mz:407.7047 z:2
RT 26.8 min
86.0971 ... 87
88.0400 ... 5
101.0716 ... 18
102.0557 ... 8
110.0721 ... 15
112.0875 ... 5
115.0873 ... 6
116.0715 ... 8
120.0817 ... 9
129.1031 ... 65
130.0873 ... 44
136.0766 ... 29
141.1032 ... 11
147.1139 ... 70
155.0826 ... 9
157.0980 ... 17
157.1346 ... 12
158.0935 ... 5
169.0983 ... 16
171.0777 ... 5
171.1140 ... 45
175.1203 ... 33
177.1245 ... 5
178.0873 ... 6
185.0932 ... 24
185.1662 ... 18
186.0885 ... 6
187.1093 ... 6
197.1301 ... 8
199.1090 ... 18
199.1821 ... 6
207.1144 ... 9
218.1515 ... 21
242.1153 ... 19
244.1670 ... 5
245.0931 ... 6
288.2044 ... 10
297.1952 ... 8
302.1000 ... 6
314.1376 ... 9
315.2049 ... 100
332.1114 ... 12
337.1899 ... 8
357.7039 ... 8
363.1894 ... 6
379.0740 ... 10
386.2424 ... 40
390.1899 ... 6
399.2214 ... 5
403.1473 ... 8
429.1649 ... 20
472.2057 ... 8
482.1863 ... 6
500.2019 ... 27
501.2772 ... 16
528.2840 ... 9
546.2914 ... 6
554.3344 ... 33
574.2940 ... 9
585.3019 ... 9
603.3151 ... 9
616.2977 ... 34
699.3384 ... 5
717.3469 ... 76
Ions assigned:
147.1139 y1 +K
218.1515 y2 +A
315.2049 y3 +P
386.2424 y4 +A
616.2977 y6 +DD
717.3469 y7 +T
199.1090 b2 +PT
314.1376 b3 +D
429.1649 b4 +D
500.2019 b5 +A
129.1031 y1-H2O
130.0873 y1-NH3
297.1952 y3-H2O
699.3384 y7-H2O
482.1863 b5-H2O
171.1140 a2
472.2057 a5
141.1032 internal AP-CO
169.0983 internal AP
302.1000 internal DDA
332.1114 internal TDD
403.1473 internal TDDA
88.0400 immonium D
First choice: PTDDAPAK 0.99
PTMs: none
Chemical formula: C34H55N9O14
Theoretical neutral mass: 813.3868 Da
Error: +9.8 ppm
Share of listed intensity explained: 55%
Cleavages seen: 7 of 7
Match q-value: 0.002
Taxon: Bombyx mori
Cleavage: one end was not made by the enzyme

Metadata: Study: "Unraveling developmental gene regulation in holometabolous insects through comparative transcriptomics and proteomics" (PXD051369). The origin of the sample is Bombyx mori. Sample details: material: whole animal; time: egg, freshly laid (white); stage: egg. Digestion was done with trypsin. Spectra were recorded on Orbitrap Exploris 480 using HCD fragmentation.